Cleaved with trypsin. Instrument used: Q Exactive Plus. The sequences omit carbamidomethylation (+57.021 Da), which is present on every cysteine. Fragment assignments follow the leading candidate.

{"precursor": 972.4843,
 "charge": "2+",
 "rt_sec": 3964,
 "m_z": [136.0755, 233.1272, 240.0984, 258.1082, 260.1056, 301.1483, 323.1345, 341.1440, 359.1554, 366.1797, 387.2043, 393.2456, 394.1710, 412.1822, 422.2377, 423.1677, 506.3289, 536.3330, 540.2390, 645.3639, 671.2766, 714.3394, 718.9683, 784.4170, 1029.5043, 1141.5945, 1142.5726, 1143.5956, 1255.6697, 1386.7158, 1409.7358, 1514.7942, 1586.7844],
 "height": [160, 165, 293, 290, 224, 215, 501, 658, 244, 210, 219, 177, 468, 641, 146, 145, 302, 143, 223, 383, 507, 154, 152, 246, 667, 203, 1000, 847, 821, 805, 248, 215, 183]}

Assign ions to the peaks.
imm. Y (136.0755); b2-H2O+ (240.0984); b2+ (258.1082); internal QM (260.1056); internal QTA (301.1483); b3-H2O+ (341.1440); b3+ (359.1554); y3+ (393.2456); b4-H2O+ (412.1822); y4+ (506.3289); b5-H2O+ (540.2390); b6-H2O+ (671.2766); y6+ (784.4170); b9+ (1029.5043); y9+ (1142.5726); y10+ (1255.6697); y11+ (1386.7158); y12+ (1514.7942)

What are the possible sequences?
EQTAQMLLNMYDLFVK (prob. 99%)

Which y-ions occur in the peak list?
y3, y4, y6, y9, y10, y11 and y12.

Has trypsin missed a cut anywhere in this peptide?
No.